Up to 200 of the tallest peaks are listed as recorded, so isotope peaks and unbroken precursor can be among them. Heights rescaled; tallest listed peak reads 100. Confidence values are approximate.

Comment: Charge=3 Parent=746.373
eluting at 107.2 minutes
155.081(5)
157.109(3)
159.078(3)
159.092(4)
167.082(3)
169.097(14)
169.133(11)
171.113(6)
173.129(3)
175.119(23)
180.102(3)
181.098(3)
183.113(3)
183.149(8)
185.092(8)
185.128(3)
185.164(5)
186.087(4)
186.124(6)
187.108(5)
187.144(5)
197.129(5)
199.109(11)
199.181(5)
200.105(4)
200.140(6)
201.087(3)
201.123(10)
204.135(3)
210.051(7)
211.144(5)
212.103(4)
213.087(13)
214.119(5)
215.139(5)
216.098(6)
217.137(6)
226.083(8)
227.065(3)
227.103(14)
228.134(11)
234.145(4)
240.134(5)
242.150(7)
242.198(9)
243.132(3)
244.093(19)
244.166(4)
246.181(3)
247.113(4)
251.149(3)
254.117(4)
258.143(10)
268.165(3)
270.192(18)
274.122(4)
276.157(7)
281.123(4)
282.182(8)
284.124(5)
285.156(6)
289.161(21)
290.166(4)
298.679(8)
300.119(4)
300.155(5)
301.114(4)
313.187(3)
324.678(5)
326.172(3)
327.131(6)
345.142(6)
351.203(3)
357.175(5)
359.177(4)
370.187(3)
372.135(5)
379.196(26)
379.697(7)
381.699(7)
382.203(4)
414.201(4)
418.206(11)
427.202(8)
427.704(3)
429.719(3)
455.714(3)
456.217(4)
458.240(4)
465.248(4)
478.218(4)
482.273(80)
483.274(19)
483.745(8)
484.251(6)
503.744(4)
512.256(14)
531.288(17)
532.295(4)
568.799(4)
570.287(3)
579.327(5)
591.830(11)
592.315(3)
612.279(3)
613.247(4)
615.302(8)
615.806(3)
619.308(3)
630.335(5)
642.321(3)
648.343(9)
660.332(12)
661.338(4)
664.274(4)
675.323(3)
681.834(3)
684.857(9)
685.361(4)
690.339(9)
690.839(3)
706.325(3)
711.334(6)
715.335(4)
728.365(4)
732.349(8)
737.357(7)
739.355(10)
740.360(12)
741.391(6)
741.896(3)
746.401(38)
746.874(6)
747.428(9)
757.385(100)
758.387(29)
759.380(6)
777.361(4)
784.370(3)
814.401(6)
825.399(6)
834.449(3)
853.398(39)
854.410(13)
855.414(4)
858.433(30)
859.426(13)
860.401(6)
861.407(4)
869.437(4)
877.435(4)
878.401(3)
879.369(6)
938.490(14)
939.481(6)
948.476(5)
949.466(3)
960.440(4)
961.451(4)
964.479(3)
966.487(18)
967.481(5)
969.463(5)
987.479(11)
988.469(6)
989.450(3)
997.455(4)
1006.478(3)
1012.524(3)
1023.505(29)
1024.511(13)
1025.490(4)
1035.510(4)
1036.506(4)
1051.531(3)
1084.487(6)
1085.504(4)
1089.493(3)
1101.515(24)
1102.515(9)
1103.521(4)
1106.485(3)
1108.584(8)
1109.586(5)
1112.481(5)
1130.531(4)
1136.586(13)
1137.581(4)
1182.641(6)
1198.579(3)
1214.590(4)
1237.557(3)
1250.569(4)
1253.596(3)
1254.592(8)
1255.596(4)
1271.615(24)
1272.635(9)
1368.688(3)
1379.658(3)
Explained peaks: y1 +R 175.12, y2 +N 289.16, y3 +E 418.21, y4 +I 531.29, y5 +E 660.33, y6 +P 757.39, y6++ 379.20, y7 +T 858.43, y7++ 429.72, y8 +E 987.48, y9 +N 1101.52, y10 +L 1214.59, y11 +G 1271.62, b2 +RI 270.19, b4 +PD 482.27, b5 +P 579.33, b6 +C(cam) 739.36, b6++ 370.19, b7 +N 853.40, b7++ 427.20, b8 +I 966.49, b8++ 483.75, b9 +G 1023.51, b9++ 512.26, b10 +L 1136.59, b10++ 568.80, b12 +NE 1379.66, b12++ 690.34, y1-H2O 157.11, y5-H2O 642.32, y8-H2O 969.46, y9-NH3 1084.49, y11-NH3 1254.59, b4-NH3 465.25, b8-H2O 948.48, b8-NH3 949.47, b9-NH3 1006.48, b9-NH3++ 503.74, b12-NH3++ 681.83, b13-NH3++ 732.35, a2 242.20, a7 825.40, a8 938.49, parent-H2O+++ 740.36, internal IG 171.11, internal TP-H2O 181.10, internal IP-CO 183.15, internal PD-CO 185.09, internal TP 199.11, internal NI-CO 200.14, internal IP 211.14, internal PD 213.09, internal EI-CO 215.14, internal NE-CO 216.10, internal NE-H2O 226.08, internal PE 227.10, internal NI 228.13, internal EI 243.13, internal NE 244.09, internal NIG 285.16, internal IPD 326.17, internal NET-H2O 327.13, internal NET 345.14, internal LNE 357.18, internal PC(cam)N 372.14, internal GLNE 414.20, y2 isotope 290.17, y6++ isotope 379.70, b7++ isotope 427.70, b4 isotope 483.27, b8++ isotope 484.25, y4 isotope 532.30, y5 isotope 661.34, b12++ isotope 690.84, y6 isotope 758.39, b9 isotope 1024.51, y9 isotope 1102.52, y9 2nd isotope 1103.52, b10 isotope 1137.58, y11-NH3 isotope 1255.60
Matches:
1. RIPDPC(cam)NIGLNETPEIENR	near certain
Calculated monoisotopic mass: 2236.0906 Da; Explained intensity: 60%; Cleavages seen: 16 of 18; Protein match: ATP synthase subunit d, mitochondrial (atp-5, Q17763); Position in protein: 157-175; Species: Caenorhabditis elegans; Observed mass: 2236.097 Da; Specificity: one end was not made by the enzyme; Order not fixed by the main ion series: R1-I2, P3-D4

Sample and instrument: Organisms in this study: Caenorhabditis elegans and Homo sapiens. Protease used: trypsin. Instrument used: Q Exactive HF. Fragmentation used: HCD.